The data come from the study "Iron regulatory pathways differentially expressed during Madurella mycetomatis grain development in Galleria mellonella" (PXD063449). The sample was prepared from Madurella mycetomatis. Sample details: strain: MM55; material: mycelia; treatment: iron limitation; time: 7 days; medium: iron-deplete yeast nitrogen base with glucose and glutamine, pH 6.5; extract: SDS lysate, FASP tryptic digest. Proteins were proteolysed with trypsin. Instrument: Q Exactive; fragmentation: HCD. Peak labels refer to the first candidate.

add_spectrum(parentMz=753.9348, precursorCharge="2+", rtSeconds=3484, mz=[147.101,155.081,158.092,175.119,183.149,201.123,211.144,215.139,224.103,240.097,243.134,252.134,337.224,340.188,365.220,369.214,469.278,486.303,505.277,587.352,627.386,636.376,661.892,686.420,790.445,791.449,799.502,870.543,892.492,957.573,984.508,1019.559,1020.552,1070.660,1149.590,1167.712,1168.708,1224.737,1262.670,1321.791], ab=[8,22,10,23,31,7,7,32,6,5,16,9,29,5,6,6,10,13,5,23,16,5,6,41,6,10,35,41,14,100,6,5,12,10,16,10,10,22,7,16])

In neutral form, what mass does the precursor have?
Result 1505.855 Da; calc: (m/z − 1.00728) × 2.

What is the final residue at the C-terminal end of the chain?
Arginine, symbol R.

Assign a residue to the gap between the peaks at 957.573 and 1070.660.
Gap 113.087: leucine or isoleucine (L/I), residue mass 113.084.

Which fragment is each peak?
175.119 = y1 +R, 486.303 = y4 +PTI, 587.352 = y5 +T, 686.420 = y6 +V, 799.502 = y7 +L, 870.543 = y8 +A, 957.573 = y9 +S, 1070.660 = y10 +I, 1167.712 = y11 +P, 1224.737 = y12 +G, 1321.791 = y13 +P, 469.278 = y4-NH3, 158.092 = a2, 155.081 = PG internal, 183.149 = PI-CO internal, 201.123 = IS internal, 211.144 = PI internal, 215.139 = TI internal, 252.134 = PGP internal, 365.220 = PGPI internal, 369.214 = PISA internal, 1168.708 = y11 isotope

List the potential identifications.
NAPGPISALVTPTIR - 99%

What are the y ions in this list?
y1, y4, y5, y6, y7, y8, y9, y10, y11, y12 and y13.

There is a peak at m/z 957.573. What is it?
The peak at m/z 957.573 is the ion y9, which here means the last 9 residues (SALVTPTIR), charge 1+.